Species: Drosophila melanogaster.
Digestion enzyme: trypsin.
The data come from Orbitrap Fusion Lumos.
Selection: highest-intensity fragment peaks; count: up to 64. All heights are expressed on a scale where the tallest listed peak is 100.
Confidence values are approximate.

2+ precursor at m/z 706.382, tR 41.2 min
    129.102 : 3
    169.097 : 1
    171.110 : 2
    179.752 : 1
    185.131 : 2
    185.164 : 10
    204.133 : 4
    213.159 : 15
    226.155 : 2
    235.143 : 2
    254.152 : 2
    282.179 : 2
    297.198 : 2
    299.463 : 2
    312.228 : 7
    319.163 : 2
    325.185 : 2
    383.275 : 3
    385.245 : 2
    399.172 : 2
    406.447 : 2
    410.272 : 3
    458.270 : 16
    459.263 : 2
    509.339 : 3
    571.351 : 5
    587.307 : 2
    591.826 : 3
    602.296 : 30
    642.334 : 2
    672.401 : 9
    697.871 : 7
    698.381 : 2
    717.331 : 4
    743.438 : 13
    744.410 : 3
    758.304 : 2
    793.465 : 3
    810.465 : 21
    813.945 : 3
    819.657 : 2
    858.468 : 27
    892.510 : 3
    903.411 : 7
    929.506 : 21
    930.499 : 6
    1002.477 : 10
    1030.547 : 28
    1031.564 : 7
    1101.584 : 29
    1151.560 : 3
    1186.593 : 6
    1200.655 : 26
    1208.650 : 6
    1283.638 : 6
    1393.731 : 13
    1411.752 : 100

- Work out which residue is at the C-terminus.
  Residue: lysine (K).

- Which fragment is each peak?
  y2 +GK 204.133, y3 +D 319.163, y5 +PW 602.296, y6 +D 717.331, y8 +SV 903.411, y9 +V 1002.477, y11 +AI 1186.593, y12 +P 1283.638, y12++ 642.334, b2 +KP 226.155, b3 +A 297.198, b4 +I 410.272, b5 +V 509.339, b8 +SVD 810.465, b11 +PWD 1208.650, y1-H2O 129.102, precursor-NH3++ 697.871, precursor 1411.752, internal PAI 282.179

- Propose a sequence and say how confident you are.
  #1 KPAIVSVDPWDGK (confidence 99%)
Probably mixed in: LVVATADATLPVSR (2+, m/z 706.91): b2 213.159, b3 312.228, y4 458.270, y5 571.351, y6 672.401, y7 743.438, y8 858.468, y10 1030.547, y11 1101.584, y12 1200.655